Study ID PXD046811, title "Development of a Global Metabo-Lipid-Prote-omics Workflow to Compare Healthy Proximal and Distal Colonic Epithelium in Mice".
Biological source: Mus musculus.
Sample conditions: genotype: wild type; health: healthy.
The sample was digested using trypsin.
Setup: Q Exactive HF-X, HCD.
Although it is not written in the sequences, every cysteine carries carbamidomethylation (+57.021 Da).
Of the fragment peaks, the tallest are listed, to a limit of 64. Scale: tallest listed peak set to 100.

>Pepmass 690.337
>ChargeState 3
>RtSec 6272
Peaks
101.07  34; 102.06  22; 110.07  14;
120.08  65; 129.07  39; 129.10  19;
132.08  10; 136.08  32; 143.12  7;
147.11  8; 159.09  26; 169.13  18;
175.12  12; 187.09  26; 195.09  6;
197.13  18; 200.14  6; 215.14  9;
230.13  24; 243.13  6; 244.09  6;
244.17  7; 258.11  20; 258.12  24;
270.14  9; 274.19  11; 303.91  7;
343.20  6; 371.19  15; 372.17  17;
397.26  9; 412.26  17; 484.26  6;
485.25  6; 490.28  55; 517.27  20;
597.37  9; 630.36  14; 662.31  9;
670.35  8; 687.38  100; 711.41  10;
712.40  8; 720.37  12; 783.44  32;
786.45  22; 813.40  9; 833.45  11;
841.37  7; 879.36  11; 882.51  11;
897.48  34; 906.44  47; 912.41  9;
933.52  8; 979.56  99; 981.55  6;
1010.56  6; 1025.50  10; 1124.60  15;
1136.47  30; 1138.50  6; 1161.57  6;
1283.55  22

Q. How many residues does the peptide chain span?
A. A total of 16 residues.

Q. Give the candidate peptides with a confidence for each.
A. AWWDRYEEFVGLNEVR 99%

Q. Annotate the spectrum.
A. y1+ at 175.12, y2+ at 274.19, y4+ at 517.27, y5+ at 630.36, y6+ at 687.38, y7+ at 786.45, y8+ at 933.52, y13++ at 813.40, y14++ at 906.44, b2+ at 258.12, b8+ at 1136.47, b9+ at 1283.55, y6-NH3+ at 670.35, a2+ at 230.13, immonium E at 102.06, immonium F at 120.08, immonium Y at 136.08, immonium W at 159.09
Probably co-isolated: GAEILADTFKDYAVSTVPVADSLHLK/4 at m/z 690.87, with b2+ at 129.07, y1+ at 147.11, b3+ at 258.11, b4+ at 371.19, y3+ at 397.26, y5+ at 597.37, y6+ at 712.40, y7+ at 783.44, y8+ at 882.51, y9+ at 979.56, b11+ at 1161.57